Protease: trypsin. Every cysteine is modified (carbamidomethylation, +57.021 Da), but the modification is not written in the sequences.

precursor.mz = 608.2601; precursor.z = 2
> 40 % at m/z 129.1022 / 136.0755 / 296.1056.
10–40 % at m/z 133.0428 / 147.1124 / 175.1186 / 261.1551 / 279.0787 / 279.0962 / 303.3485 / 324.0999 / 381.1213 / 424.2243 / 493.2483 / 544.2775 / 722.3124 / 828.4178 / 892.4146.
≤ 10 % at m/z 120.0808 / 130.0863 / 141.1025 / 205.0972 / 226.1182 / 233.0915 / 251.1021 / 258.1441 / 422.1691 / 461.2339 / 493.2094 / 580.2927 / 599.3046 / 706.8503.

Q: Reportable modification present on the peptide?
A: Yes, it is modified: oxidation on M6.

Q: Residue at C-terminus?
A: Lysine, written K.

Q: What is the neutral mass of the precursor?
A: First m/z − 1.00728, then × 2: 1214.506 Da.

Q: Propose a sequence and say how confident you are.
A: CYGLNM[Oxidation]AENK, 99%

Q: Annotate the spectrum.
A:
129.10 → y1-H2O
130.09 → y1-NH3
133.04 → a1
136.08 → imm(Y)
147.11 → y1
261.16 → y2
296.11 → a2
324.10 → b2
381.12 → b3
461.23 → y4
722.31 → y6
828.42 → y8-CH4SO
892.41 → y8

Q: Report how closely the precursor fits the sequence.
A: Theory gives m/z 608.2603; the error is then -0.3 ppm.

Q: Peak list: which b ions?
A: b2 and b3.

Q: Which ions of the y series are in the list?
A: y1, y2, y4, y6 and y8.